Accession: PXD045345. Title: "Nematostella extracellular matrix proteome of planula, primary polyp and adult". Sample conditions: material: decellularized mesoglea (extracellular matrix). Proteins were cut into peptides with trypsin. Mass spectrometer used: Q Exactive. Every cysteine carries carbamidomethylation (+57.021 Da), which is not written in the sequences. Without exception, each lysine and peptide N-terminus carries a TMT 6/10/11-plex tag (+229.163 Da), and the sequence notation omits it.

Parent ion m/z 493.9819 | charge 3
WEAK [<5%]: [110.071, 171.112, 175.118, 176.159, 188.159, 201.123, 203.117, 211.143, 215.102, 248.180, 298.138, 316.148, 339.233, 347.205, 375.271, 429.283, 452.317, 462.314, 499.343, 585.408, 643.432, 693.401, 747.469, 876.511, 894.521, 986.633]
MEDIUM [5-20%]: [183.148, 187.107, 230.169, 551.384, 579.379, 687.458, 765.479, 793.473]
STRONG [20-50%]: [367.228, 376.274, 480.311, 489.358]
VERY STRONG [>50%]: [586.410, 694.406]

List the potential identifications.
HLVDVTPIK
Reliability: 99%

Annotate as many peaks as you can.
y1 (376.274); y2 (489.358); y3 (586.410); y4 (687.458); b1 (367.228); b2 (480.311); b3 (579.379); b4 (694.406); b5 (793.473); b6 (894.521); b6-H2O (876.511); a1 (339.233); a2 (452.317); a3 (551.384); a5 (765.479); int. PI-CO (183.148); int. VD-CO (187.107); int. VT (201.123); int. PI (211.143); int. VD (215.102); int. DVT-H2O (298.138); int. DVT (316.148); imm. H (110.071); intact tag (230.169)